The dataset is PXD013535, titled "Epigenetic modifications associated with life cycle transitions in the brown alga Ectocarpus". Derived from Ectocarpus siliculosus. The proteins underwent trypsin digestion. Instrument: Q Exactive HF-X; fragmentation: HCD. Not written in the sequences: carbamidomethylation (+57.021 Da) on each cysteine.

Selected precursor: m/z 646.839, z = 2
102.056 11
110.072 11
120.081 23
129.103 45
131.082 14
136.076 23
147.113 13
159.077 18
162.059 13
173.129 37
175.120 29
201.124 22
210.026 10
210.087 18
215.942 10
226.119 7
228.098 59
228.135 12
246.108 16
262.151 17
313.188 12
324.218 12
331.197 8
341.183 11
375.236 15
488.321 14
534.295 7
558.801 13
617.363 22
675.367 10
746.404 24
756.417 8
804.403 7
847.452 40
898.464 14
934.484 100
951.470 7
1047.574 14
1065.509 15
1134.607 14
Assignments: [(175.120, "y_1+ +R"), (262.151, "y_2+ +S"), (375.236, "y_3+ +L"), (488.321, "y_4+ +I"), (617.363, "y_5+ +E"), (746.404, "y_6+ +E"), (847.452, "y_7+ +T"), (934.484, "y_8+ +S"), (1047.574, "y_9+ +L"), (1134.607, "y_10+ +S"), (159.077, "b_2+ +AS"), (246.108, "b_3+ +S"), (558.801, "y_10-H2O++"), (228.098, "b_3-H2O+"), (341.183, "b_4-H2O+"), (131.082, "a_2+"), (173.129, "SL-CO internal"), (201.124, "SL internal"), (102.056, "imm E")]
Matches:
1. ASSLSTEEILSR (0.99)
Molecular formula: C53H93N15O22; Share of listed intensity explained: 63%; Species: Ectocarpus siliculosus; Observed mass: 1291.663 Da; Order not fixed by the main ion series: A1-S2